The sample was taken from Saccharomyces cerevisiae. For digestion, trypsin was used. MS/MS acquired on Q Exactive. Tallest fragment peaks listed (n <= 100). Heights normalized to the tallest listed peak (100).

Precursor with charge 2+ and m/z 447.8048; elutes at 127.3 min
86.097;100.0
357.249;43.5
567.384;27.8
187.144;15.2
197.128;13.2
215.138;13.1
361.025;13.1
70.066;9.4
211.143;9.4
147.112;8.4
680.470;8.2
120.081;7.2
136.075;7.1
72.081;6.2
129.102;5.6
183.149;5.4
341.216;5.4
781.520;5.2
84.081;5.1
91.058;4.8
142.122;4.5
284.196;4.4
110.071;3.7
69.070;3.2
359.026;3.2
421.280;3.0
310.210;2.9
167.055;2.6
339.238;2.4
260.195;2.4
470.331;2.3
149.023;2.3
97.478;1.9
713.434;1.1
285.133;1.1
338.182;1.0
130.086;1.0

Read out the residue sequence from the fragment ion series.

Precursor neutral mass is 893.595 Da (m/z 447.8048, charge state 2+).

y ladder (C-terminus first), start = water + proton (19.018):
y1 147.112: +128.094 = K
y2 260.195: +113.083 = L/I
y3 357.249: +97.054 = P
y4 470.331: +113.082 = L/I
y5 567.384: +97.053 = P
y6 680.470: +113.086 = L/I
y7 781.520: +101.050 = T
Last y ion to whole peptide (MH+): 113.08 = L/I

ITIPLPLK, calculated mass 893.595 Da, is the peptide that was matched. The mass differences alone cannot distinguish L from I.

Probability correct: 99%
Annotated peaks:
* 147.11 = y1 +K
* 260.20 = y2 +L
* 357.25 = y3 +P
* 470.33 = y4 +L
* 567.38 = y5 +P
* 284.20 = y5 2+
* 680.47 = y6 +I
* 781.52 = y7 +T
* 215.14 = b2 +IT
* 129.10 = y1-H2O
* 130.09 = y1-NH3
* 339.24 = y3-H2O
* 197.13 = b2-H2O
* 310.21 = b3-H2O
* 187.14 = a2
* 183.15 = internal-IP-CO
* 211.14 = internal-IP
* 421.28 = internal-IPLP
* 70.07 = P immonium
* 84.08 = K-NH3 immonium
* 86.10 = L/I immonium